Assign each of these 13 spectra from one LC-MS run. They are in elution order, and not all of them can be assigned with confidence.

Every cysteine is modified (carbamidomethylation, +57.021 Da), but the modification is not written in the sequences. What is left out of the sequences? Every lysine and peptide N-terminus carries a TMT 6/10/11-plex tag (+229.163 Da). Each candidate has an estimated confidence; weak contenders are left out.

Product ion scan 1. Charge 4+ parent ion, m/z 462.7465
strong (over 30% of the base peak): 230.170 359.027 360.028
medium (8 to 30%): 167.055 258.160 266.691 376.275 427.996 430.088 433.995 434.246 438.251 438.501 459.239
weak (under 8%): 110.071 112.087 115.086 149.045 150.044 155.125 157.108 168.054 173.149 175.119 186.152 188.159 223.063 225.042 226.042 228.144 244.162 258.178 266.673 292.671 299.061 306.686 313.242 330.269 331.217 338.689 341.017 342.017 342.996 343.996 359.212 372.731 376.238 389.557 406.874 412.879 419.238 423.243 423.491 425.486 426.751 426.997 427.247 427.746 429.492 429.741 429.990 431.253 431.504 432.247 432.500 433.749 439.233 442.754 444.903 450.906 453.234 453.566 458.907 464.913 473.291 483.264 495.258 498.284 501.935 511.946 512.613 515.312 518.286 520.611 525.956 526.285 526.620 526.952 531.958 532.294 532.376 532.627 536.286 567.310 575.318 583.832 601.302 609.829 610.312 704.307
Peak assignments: {"376.275": "y(1) +K", "532.376": "y(2) +R", "266.691": "y(2)²⁺", "372.731": "y(4)²⁺ +PD", "583.832": "y(7)²⁺ +HER", "389.557": "y(7)³⁺", "359.212": "b(1) +E", "515.312": "b(2) +R", "258.160": "b(2)²⁺", "258.178": "y(2)-NH3²⁺", "575.318": "y(7)-NH3²⁺", "498.284": "b(2)-NH3", "292.671": "b(3)-H3PO4²⁺", "331.217": "a(1)", "438.251": "prec-H3PO4⁴⁺", "110.071": "imm(H)", "112.087": "imm(R-NH3)", "230.170": "whole tag", "438.501": "prec-H3PO4⁴⁺ 13C"}
Ranked matches:
1. ERS(+79.97)HERPDRK (confidence 0.90)
Modified residues: phosphorylation on S3; Organism: Homo sapiens; Neutral mass: 1846.957 Da; Order taken from the database: H4-R6, P7-D8

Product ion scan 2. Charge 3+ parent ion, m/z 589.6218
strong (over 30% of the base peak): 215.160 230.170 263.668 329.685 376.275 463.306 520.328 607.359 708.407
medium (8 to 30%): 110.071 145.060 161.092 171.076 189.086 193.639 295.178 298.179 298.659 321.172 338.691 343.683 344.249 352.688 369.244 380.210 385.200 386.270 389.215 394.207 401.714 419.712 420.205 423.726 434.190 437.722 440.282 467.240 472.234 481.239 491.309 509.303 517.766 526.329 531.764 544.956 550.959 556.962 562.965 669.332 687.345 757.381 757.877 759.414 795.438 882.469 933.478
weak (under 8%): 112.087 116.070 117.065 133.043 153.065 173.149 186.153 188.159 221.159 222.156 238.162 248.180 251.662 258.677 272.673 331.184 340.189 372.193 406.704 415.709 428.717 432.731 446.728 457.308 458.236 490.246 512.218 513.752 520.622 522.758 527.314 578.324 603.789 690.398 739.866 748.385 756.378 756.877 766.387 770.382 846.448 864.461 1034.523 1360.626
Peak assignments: {"376.275": "y(1) +K", "463.306": "y(2) +S", "520.328": "y(3) +G", "607.359": "y(4) +S", "708.407": "y(5) +T", "795.438": "y(6) +S", "882.469": "y(7) +S", "386.270": "b(1) +R", "193.639": "b(1)²⁺", "457.308": "b(2) +A", "251.662": "y(3)-H2O²⁺", "295.178": "y(4)-H2O²⁺", "690.398": "y(5)-H2O", "389.215": "y(6)-H2O²⁺", "864.461": "y(7)-H2O", "432.731": "y(7)-H2O²⁺", "440.282": "b(2)-NH3", "526.329": "b(3)-H3PO4", "263.668": "b(3)-H3PO4²⁺", "343.683": "b(4)-H3PO4²⁺", "394.207": "b(5)-H3PO4²⁺", "434.190": "b(5)-H2O²⁺", "437.722": "b(6)-H3PO4²⁺", "481.239": "b(7)-H3PO4²⁺", "531.764": "b(8)-H3PO4²⁺", "603.789": "b(10)-H3PO4²⁺", "556.962": "prec-H3PO4³⁺", "117.065": "int(SG-CO)", "145.060": "int(SG)", "161.092": "int(TS-CO)", "171.076": "int(TS-H2O)", "189.086": "int(TS)", "112.087": "imm(R-NH3)", "133.043": "imm(C(cam))", "230.170": "whole tag"}
Ranked matches:
1. RAS(+79.97)CTSSTSGSK (confidence 0.70)
2. RASCT(+79.97)SSTSGSK (confidence 0.30)
Organism: Homo sapiens; Neutral mass: 1765.844 Da

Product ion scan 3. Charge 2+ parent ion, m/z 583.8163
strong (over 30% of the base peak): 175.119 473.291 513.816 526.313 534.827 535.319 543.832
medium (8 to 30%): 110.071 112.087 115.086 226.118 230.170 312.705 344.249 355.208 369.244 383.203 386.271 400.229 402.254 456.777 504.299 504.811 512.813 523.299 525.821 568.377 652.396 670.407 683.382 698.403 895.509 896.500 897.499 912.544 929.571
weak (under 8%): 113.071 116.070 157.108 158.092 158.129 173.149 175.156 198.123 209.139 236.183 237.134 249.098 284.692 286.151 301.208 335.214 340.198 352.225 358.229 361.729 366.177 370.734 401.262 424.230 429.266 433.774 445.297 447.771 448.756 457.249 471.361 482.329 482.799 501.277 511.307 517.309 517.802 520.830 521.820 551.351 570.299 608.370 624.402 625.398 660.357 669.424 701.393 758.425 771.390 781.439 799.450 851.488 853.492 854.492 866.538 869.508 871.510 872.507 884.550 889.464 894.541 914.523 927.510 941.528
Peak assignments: {"175.119": "y(1) +R", "400.229": "y(3) +PQ", "501.277": "y(4) +T", "386.271": "b(1) +R", "157.108": "y(1)-H2O", "158.092": "y(1)-NH3", "286.151": "y(2)-NH3", "383.203": "y(3)-NH3", "570.299": "y(5)-H3PO4", "683.382": "y(6)-H3PO4", "482.329": "b(2)-NH3", "568.377": "b(3)-H3PO4", "669.424": "b(4)-H3PO4", "335.214": "b(4)-H3PO4²⁺", "894.541": "b(6)-H3PO4", "447.771": "b(6)-H3PO4²⁺", "471.361": "a(2)", "534.827": "prec-H3PO4²⁺", "112.087": "imm(R-NH3)", "230.170": "whole tag"}
Ranked matches:
1. RLS(+79.97)TPQR (confidence 0.98)
Modified residues: phosphorylation on S3; Organism: Homo sapiens; Neutral mass: 1165.618 Da; Order taken from the database: L2-S3, P5-Q6

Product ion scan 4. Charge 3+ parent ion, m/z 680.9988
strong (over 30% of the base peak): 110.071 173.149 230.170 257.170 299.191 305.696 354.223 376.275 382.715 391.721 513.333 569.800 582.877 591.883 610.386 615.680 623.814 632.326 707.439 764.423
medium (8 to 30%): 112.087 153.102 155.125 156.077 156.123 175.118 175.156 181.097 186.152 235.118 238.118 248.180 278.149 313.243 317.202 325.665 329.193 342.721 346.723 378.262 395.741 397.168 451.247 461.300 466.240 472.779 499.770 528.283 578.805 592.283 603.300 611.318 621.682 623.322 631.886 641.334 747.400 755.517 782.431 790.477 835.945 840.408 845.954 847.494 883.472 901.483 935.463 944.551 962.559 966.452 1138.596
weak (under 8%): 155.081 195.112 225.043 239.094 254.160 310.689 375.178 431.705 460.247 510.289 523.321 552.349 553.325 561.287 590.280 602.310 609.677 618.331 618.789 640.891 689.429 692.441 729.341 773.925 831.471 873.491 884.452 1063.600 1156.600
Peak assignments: {"376.275": "y(1) +K", "513.333": "y(2) +H", "257.170": "y(2)²⁺", "610.386": "y(3) +P", "305.696": "y(3)²⁺", "707.439": "y(4) +P", "354.223": "y(4)²⁺", "397.168": "b(1) +S(+79.97)", "325.665": "b(3)²⁺ +PR", "431.705": "b(5)²⁺ +PD", "689.429": "y(4)-H2O", "790.477": "y(5)-H3PO4", "395.741": "y(5)-H3PO4²⁺", "847.494": "y(6)-H3PO4", "944.551": "y(7)-H3PO4", "472.779": "y(7)-H3PO4²⁺", "773.925": "y(12)-H3PO4²⁺", "552.349": "b(3)-H3PO4", "764.423": "b(5)-H3PO4", "382.715": "b(5)-H3PO4²⁺", "901.483": "b(6)-H3PO4", "451.247": "b(6)-H3PO4²⁺", "499.770": "b(7)-H3PO4²⁺", "528.283": "b(8)-H3PO4²⁺", "618.789": "b(9)-H3PO4²⁺", "466.240": "int(PRPD)", "603.300": "int(PRPDH)", "110.071": "imm(H)", "112.087": "imm(R-NH3)", "230.170": "whole tag"}
Ranked matches:
1. S(+79.97)PRPDHPGT(+79.97)PPHK (confidence 0.99)
Modified residues: phosphorylation on S1 and phosphorylation on T9; Organism: Homo sapiens; Neutral mass: 2039.975 Da; Order taken from the database: P2-R3, P4-D5, H6-T9

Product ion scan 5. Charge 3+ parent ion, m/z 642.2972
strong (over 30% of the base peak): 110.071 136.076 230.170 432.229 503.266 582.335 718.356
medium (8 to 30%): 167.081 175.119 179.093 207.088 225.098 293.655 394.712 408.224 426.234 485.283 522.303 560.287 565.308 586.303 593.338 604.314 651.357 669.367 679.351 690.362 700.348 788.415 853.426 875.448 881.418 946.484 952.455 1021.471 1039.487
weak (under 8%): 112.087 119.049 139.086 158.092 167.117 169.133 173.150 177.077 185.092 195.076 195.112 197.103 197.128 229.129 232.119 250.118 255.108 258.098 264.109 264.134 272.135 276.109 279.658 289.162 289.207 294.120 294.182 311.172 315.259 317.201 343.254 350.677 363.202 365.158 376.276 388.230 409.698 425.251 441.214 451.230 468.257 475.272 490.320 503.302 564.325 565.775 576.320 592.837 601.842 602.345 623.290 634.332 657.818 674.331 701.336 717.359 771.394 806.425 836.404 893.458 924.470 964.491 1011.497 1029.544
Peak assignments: {"175.119": "y(1) +R", "289.162": "y(2) +N", "388.230": "y(3) +V", "485.283": "y(4) +P", "582.335": "y(5) +P", "317.201": "b(1) +S", "432.229": "b(2) +D", "503.266": "b(3) +A", "604.314": "b(4) +T", "718.356": "b(5) +N", "881.418": "b(6) +Y", "952.455": "b(7) +A", "1039.487": "b(8) +S", "158.092": "y(1)-NH3", "272.135": "y(2)-NH3", "468.257": "y(4)-NH3", "565.308": "y(5)-NH3", "651.357": "y(6)-H3PO4", "788.415": "y(7)-H3PO4", "394.712": "y(7)-H3PO4²⁺", "875.448": "y(8)-H3PO4", "946.484": "y(9)-H3PO4", "586.303": "b(4)-H2O", "700.348": "b(5)-H2O", "701.336": "b(5)-NH3", "1021.471": "b(8)-H2O", "623.290": "b(10)-H3PO4²⁺", "289.207": "a(1)", "475.272": "a(3)", "576.320": "a(4)", "690.362": "a(5)", "853.426": "a(6)", "1011.497": "a(8)", "167.117": "int(PP-CO)", "169.133": "int(PV-CO)", "195.112": "int(PP)", "197.103": "int(SH-CO)", "197.128": "int(PV)", "207.088": "int(SH-H2O)", "225.098": "int(SH)", "294.182": "int(PPV)", "311.172": "int(PVN)", "408.224": "int(PPVN)", "110.071": "imm(H)", "112.087": "imm(R-NH3)", "136.076": "imm(Y)", "230.170": "whole tag"}
Ranked matches:
1. SDATNYASHS(+79.97)PPVNR (confidence 0.98)
Modified residues: phosphorylation on S10; Organism: Homo sapiens; Neutral mass: 1923.870 Da; Order taken from the database: H9-S10

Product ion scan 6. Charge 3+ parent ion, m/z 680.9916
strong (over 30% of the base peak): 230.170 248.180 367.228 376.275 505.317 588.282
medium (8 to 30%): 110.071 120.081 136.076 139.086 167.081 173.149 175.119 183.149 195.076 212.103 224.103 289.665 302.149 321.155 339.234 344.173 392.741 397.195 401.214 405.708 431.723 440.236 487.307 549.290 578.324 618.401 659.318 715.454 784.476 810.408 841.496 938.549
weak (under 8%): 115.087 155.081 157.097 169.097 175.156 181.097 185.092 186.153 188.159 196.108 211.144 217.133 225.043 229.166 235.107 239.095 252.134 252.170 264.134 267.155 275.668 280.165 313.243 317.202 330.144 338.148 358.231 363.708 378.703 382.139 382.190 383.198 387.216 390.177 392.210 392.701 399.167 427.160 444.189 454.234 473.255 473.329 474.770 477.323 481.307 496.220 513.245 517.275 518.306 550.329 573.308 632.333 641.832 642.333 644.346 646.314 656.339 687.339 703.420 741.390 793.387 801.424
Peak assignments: {"376.275": "y(1) +K", "505.317": "y(2) +E", "618.401": "y(3) +I", "715.454": "y(4) +P", "358.231": "y(4)²⁺", "367.228": "b(1) +H", "578.324": "b(3) +PN", "289.665": "b(3)²⁺", "741.390": "b(4) +Y", "487.307": "y(2)-H2O", "784.476": "y(5)-H3PO4", "392.741": "y(5)-H3PO4²⁺", "841.496": "y(6)-H3PO4", "938.549": "y(7)-H3PO4", "518.306": "y(8)-H3PO4²⁺", "810.408": "b(5)-H3PO4", "405.708": "b(5)-H3PO4²⁺", "454.234": "b(6)-H3PO4²⁺", "339.234": "a(1)", "550.329": "a(3)", "155.081": "int(PG)", "183.149": "int(PI-CO)", "211.144": "int(PI)", "212.103": "int(PN)", "252.134": "int(PPG)", "110.071": "imm(H)", "136.076": "imm(Y)", "230.170": "whole tag"}
Ranked matches:
1. HPNYS(+79.97)PPGS(+79.97)PIEK (confidence 0.99)
Modified residues: phosphorylation on S5 and phosphorylation on S9; Organism: Homo sapiens; Neutral mass: 2039.953 Da; Order taken from the database: P2-N3, S5-S9

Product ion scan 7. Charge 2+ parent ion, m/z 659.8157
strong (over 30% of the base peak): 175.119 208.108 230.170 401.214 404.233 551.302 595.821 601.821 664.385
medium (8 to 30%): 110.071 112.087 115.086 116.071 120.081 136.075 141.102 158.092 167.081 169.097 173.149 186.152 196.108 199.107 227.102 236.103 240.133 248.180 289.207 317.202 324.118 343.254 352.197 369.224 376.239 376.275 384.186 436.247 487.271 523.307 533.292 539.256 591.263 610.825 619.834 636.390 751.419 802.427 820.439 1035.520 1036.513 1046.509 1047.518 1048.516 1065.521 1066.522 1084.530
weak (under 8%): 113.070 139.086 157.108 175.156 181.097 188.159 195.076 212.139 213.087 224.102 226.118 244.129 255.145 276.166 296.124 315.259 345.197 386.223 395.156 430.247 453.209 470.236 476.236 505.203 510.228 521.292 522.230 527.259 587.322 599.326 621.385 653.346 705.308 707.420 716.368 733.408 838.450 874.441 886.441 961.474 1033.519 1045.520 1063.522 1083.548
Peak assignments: {"175.119": "y(1) +R", "401.214": "y(3) +PE", "317.202": "b(1) +S", "404.233": "b(2) +S", "551.302": "b(3) +F", "664.385": "b(4) +L", "751.419": "b(5) +S", "157.108": "y(1)-H2O", "158.092": "y(1)-NH3", "384.186": "y(3)-NH3", "470.236": "y(4)-H3PO4", "386.223": "b(2)-H2O", "533.292": "b(3)-H2O", "733.408": "b(5)-H2O", "820.439": "b(6)-H3PO4", "289.207": "a(1)", "376.239": "a(2)", "523.307": "a(3)", "636.390": "a(4)", "610.825": "prec-H3PO4²⁺", "112.087": "imm(R-NH3)", "120.081": "imm(F)", "230.170": "whole tag"}
Ranked matches:
1. SSFLSS(+79.97)PER (confidence 0.99)
Modified residues: phosphorylation on S6; Organism: Homo sapiens; Neutral mass: 1317.617 Da; Order taken from the database: P7-E8

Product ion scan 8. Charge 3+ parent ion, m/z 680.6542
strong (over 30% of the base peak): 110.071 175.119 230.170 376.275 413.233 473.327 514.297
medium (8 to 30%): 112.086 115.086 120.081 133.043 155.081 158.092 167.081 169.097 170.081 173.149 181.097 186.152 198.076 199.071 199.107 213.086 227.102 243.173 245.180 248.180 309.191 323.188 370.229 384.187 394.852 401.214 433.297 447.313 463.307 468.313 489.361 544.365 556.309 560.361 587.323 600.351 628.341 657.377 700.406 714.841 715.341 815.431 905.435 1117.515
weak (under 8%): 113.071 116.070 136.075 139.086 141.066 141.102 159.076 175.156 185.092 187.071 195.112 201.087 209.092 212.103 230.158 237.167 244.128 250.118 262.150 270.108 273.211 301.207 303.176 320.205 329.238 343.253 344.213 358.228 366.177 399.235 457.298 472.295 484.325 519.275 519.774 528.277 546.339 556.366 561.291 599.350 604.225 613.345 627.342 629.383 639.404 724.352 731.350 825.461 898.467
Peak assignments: {"175.119": "y(1) +R", "401.214": "y(3) +PE", "514.297": "y(4) +L", "905.435": "y(7) +FED", "1117.515": "y(9) +PD", "329.238": "b(1) +V", "243.173": "b(2)²⁺ +R", "323.188": "b(3)²⁺ +C", "158.092": "y(1)-NH3", "384.187": "y(3)-NH3", "468.313": "b(2)-NH3", "628.341": "b(3)-NH3", "825.461": "b(5)-H3PO4", "413.233": "b(5)-H3PO4²⁺", "519.275": "b(7)-H3PO4²⁺", "714.841": "b(10)-H3PO4²⁺", "604.225": "int(PDFED)", "112.086": "imm(R-NH3)", "120.081": "imm(F)", "133.043": "imm(C(cam))", "230.170": "whole tag", "519.774": "b(7)-H3PO4²⁺ 13C", "715.341": "b(10)-H3PO4²⁺ 13C"}
Ranked matches:
1. VRCPT(+79.97)PDFEDLPER (confidence 0.99)
Modified residues: phosphorylation on T5; Organism: Homo sapiens; Neutral mass: 2038.941 Da; Order taken from the database: P4-T5, P6-D7, F8-D10, P12-E13

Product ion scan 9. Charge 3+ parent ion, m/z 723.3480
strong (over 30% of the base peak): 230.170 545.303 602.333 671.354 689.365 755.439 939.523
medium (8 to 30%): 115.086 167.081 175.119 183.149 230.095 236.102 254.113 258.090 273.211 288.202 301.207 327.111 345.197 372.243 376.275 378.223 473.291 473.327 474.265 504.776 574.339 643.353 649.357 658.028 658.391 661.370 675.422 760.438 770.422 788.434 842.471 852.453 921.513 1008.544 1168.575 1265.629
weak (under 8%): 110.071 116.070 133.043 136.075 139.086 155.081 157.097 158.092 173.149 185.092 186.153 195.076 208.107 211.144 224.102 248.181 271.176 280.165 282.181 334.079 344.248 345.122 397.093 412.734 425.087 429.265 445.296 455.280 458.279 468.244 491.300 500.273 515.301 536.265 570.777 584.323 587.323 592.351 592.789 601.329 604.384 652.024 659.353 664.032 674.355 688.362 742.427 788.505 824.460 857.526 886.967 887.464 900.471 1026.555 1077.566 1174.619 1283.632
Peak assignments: {"376.275": "y(1) +K", "491.300": "y(2) +D", "604.384": "y(3) +L", "675.422": "y(4) +A", "788.505": "y(5) +L", "345.197": "b(1) +D", "458.279": "b(2) +L", "587.323": "b(3) +E", "674.355": "b(4) +S", "473.291": "y(2)-H2O", "658.391": "y(4)-NH3", "857.526": "y(6)-H3PO4", "429.265": "y(6)-H3PO4²⁺", "230.170": "whole tag"}
Ranked matches:
1. DLESTS(+79.97)RDS(+79.97)LALDK (confidence 0.35)
2. DLEST(+79.97)SRDS(+79.97)LALDK (confidence 0.30)
3. DLEST(+79.97)S(+79.97)RDSLALDK (confidence 0.15)
4. something unlisted (confidence 0.20)
Neutral mass: 2167.022 Da

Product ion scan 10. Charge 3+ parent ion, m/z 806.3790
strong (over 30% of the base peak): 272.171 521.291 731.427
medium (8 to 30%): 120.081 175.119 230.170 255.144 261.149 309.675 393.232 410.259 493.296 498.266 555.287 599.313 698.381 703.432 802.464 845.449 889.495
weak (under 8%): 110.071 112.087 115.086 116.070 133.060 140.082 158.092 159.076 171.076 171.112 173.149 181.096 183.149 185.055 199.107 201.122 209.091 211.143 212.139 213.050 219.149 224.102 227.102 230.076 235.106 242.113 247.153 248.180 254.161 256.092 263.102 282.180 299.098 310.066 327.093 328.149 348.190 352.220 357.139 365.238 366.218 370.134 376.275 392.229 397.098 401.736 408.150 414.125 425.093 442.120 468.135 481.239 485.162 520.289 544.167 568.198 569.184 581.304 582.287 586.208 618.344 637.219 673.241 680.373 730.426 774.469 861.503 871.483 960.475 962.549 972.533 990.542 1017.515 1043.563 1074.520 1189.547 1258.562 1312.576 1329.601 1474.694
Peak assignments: {"175.119": "y(1) +R", "272.171": "y(2) +P", "498.266": "y(4) +PE", "599.313": "y(5) +T", "698.381": "y(6) +V", "845.449": "y(7) +F", "960.475": "y(8) +D", "1074.520": "y(9) +N", "1189.547": "y(10) +D", "393.232": "b(1) +Y", "521.291": "b(2) +Q", "618.344": "b(3) +P", "731.427": "b(4) +L", "802.464": "b(5) +A", "889.495": "b(6) +S", "990.542": "b(7) +T", "158.092": "y(1)-NH3", "254.161": "y(2)-H2O", "255.144": "y(2)-NH3", "481.239": "y(4)-NH3", "581.304": "y(5)-H2O", "582.287": "y(5)-NH3", "680.373": "y(6)-H2O", "1258.562": "y(11)-H3PO4", "1329.601": "y(12)-H3PO4", "871.483": "b(6)-H2O", "972.533": "b(7)-H2O", "1043.563": "b(8)-H2O", "1474.694": "b(12)-H3PO4", "365.238": "a(1)", "493.296": "a(2)", "703.432": "a(4)", "774.469": "a(5)", "861.503": "a(6)", "962.549": "a(7)", "159.076": "int(AS)", "171.112": "int(TP-CO)", "181.096": "int(TP-H2O)", "183.149": "int(PL-CO)", "199.107": "int(TP)", "201.122": "int(VT)", "209.091": "int(PE-H2O)", "211.143": "int(PL)", "227.102": "int(PE)", "230.076": "int(DN)", "235.106": "int(DF-CO)", "263.102": "int(DF)", "282.180": "int(PLA)", "328.149": "int(TPE)", "348.190": "int(FVT)", "112.087": "imm(R-NH3)", "120.081": "imm(F)", "230.170": "whole tag"}
Ranked matches:
1. YQPLASTAS(+79.97)DNDFVTPEPR (confidence 0.98)
Modified residues: phosphorylation on S9; Organism: Homo sapiens; Neutral mass: 2416.115 Da; Order taken from the database: A8-S9, P16-E17

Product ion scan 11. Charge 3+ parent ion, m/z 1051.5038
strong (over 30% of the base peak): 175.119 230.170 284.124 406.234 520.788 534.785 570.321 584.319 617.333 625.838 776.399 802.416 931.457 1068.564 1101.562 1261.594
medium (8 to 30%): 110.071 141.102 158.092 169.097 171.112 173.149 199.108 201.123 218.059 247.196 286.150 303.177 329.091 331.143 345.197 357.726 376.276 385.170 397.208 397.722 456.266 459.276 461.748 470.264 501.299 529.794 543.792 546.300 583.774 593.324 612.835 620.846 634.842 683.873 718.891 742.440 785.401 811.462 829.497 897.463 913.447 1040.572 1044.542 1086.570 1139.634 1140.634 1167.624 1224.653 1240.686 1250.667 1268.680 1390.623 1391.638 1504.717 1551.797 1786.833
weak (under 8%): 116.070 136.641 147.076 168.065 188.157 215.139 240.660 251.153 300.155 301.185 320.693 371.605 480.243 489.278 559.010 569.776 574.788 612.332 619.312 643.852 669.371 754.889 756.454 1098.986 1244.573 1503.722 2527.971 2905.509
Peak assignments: {"175.119": "y(1) +R", "303.177": "y(2) +Q", "489.278": "y(4) +SV", "546.300": "y(5) +G", "617.333": "y(6) +A", "802.416": "y(8) +GQ", "931.457": "y(9) +E", "1044.542": "y(10) +L", "1101.562": "y(11) +G", "1261.594": "y(12) +C", "1503.722": "y(14) +LE", "1786.833": "y(17) +PAD", "345.197": "b(1) +D", "501.299": "b(2) +R", "251.153": "b(2)²⁺", "742.440": "b(4) +QL", "583.774": "b(7)²⁺ +S(+79.97)QE", "158.092": "y(1)-NH3", "286.150": "y(2)-NH3", "913.447": "y(9)-H2O", "1244.573": "y(12)-NH3", "612.332": "b(3)-NH3", "811.462": "b(5)-H3PO4", "406.234": "b(5)-H3PO4²⁺", "470.264": "b(6)-H3PO4²⁺", "1068.564": "b(7)-H3PO4", "534.785": "b(7)-H3PO4²⁺", "1167.624": "b(8)-H3PO4", "584.319": "b(8)-H3PO4²⁺", "1268.680": "b(9)-H3PO4", "634.842": "b(9)-H3PO4²⁺", "718.891": "b(11)-H3PO4²⁺", "1551.797": "b(12)-H3PO4", "776.399": "b(12)-H3PO4²⁺", "897.463": "b(14)-H3PO4²⁺", "141.102": "int(PA-CO)", "169.097": "int(PA)", "171.112": "int(GL)", "199.108": "int(TP)", "201.123": "int(VT)", "218.059": "int(CG)", "284.124": "int(PAD)", "300.155": "int(ADL)", "331.143": "int(CGL)", "385.170": "int(TPAD)", "397.208": "int(PADL)", "230.170": "whole tag", "1504.717": "y(14) 13C"}
Ranked matches:
1. DRQLS(+79.97)QEVTPADLECGLEGQAGSVQR (confidence 0.99)
Modified residues: phosphorylation on S5; Organism: Homo sapiens; Neutral mass: 3151.490 Da; Order taken from the database: Q3-L4, S5-E7, V8-T9, P10-D12, L13-E14, G19-Q20, S23-V24

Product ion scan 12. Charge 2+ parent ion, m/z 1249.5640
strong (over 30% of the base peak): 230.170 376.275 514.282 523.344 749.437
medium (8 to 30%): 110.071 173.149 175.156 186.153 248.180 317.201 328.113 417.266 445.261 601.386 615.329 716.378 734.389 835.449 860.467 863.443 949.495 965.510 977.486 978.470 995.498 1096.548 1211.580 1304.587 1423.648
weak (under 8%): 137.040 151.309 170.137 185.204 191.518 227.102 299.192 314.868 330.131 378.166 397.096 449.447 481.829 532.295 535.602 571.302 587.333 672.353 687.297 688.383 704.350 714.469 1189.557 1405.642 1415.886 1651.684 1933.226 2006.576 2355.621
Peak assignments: {"376.275": "y(1) +K", "523.344": "y(2) +F", "749.437": "y(4) +PE", "965.510": "y(6) +SE", "1096.548": "y(7) +M", "1211.580": "y(8) +D", "1423.648": "y(10) +PD", "317.201": "b(1) +S", "445.261": "b(2) +Q", "532.295": "b(3) +S", "860.467": "y(5)-H2O", "1405.642": "y(10)-H2O", "514.282": "b(3)-H2O", "615.329": "b(4)-H3PO4", "716.378": "b(5)-H3PO4", "863.443": "b(6)-H3PO4", "977.486": "b(7)-H3PO4", "1189.557": "b(9)-H3PO4", "1304.587": "b(10)-H3PO4", "417.266": "a(2)", "227.102": "int(EP)", "328.113": "int(PDD)", "230.170": "whole tag"}
Ranked matches:
1. SQST(+79.97)TFNPDDMSEPEFK (confidence 0.45)
2. SQSTT(+79.97)FNPDDMSEPEFK (confidence 0.30)
3. SQS(+79.97)TTFNPDDMSEPEFK (confidence 0.25)
Organism: Homo sapiens; Neutral mass: 2497.113 Da

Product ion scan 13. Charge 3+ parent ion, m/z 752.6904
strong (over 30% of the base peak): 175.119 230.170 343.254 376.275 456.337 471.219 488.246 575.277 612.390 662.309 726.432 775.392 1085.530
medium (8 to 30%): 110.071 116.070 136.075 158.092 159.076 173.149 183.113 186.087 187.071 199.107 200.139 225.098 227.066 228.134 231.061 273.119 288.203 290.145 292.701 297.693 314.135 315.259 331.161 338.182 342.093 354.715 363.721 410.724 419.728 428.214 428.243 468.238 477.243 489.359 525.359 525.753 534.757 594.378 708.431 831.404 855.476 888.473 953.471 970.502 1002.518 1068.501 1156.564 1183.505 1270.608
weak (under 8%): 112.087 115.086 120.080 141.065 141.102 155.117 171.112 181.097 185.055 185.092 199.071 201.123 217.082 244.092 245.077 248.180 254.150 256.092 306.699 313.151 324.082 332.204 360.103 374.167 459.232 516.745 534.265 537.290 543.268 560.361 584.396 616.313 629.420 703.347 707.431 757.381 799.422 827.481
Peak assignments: {"175.119": "y(1) +R", "290.145": "y(2) +D", "488.246": "y(4) +PT", "575.277": "y(5) +S", "662.309": "y(6) +S", "775.392": "y(7) +L", "888.473": "y(8) +I", "1002.518": "y(9) +N", "343.254": "b(1) +L", "456.337": "b(2) +L", "1183.505": "b(8)", "158.092": "y(1)-NH3", "273.119": "y(2)-NH3", "374.167": "y(3)-NH3", "471.219": "y(4)-NH3", "757.381": "y(7)-H2O", "525.359": "b(3)-H3PO4", "612.390": "b(4)-H3PO4", "726.432": "b(5)-H3PO4", "855.476": "b(6)-H3PO4", "970.502": "b(7)-H3PO4", "1085.530": "b(8)-H3PO4", "1156.564": "b(9)-H3PO4", "1270.608": "b(10)-H3PO4", "315.259": "a(1)", "159.076": "int(DA-CO)", "171.112": "int(PT-CO)", "181.097": "int(PT-H2O)", "183.113": "int(LS-H2O)", "185.092": "int(SP)", "186.087": "int(AN)", "187.071": "int(DA)", "199.071": "int(TD-H2O)", "199.107": "int(PT)", "200.139": "int(NI-CO)", "201.123": "int(LS)", "217.082": "int(TD)", "227.066": "int(ED-H2O)", "228.134": "int(NI)", "231.061": "int(DD)", "244.092": "int(NE)", "245.077": "int(ED)", "314.135": "int(PTD)", "342.093": "int(EDD-H2O)", "360.103": "int(EDD)", "112.087": "imm(R-NH3)", "230.170": "whole tag"}
Ranked matches:
1. LLS(+79.97)SNEDDANILSSPTDR (confidence 0.65)
2. LLSS(+79.97)NEDDANILSSPTDR (confidence 0.30)
Organism: Homo sapiens; Neutral mass: 2255.049 Da

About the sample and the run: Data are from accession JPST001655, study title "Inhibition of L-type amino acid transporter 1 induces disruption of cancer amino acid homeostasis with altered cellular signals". The biological source of the sample is Homo sapiens. The sample: material: biliary tract cancer cells; strain: KKU-100; time: 15 min; extract: Fe(III)-IMAC phosphopeptide enrichment. Digested with trypsin. MS used: Q Exactive.